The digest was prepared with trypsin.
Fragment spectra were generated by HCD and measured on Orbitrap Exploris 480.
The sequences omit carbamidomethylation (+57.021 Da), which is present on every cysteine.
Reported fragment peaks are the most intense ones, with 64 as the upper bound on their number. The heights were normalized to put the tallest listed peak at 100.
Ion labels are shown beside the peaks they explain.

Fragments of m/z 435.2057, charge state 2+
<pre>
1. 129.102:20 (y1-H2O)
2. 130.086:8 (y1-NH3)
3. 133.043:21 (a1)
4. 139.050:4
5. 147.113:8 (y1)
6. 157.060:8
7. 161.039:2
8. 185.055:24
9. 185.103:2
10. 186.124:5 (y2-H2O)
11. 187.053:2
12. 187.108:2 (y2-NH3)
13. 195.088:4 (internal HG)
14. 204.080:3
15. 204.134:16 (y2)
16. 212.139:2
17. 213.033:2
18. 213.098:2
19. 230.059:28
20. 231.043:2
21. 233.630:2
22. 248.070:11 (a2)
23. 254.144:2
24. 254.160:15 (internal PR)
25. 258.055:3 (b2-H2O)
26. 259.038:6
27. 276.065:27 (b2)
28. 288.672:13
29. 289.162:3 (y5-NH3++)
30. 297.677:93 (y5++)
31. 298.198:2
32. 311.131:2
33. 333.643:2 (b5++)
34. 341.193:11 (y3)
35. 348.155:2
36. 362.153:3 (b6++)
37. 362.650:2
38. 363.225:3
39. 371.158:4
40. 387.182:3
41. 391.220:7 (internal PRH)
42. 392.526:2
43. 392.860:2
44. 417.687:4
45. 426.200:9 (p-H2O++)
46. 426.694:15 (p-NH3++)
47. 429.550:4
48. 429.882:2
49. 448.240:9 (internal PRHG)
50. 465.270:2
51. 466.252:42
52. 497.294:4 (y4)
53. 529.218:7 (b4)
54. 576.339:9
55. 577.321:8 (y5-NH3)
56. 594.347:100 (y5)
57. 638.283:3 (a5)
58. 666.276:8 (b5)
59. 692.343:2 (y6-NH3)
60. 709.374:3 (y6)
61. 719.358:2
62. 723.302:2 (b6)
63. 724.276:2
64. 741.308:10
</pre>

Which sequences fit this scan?
CDPRHGK - 99%

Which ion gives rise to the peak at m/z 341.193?
The ion at m/z 341.193 is y3, corresponding to the last 3 residues (HGK), charge 1+.

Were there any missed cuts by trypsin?
1 found, after R4.

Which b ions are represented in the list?
b2, b4, b5 and b6.

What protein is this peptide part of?
Tubulin alpha chain (LOC113497986, A0A2H4WW89), residues 305 to 311; the same sequence is also encoded elsewhere (other genes: 3).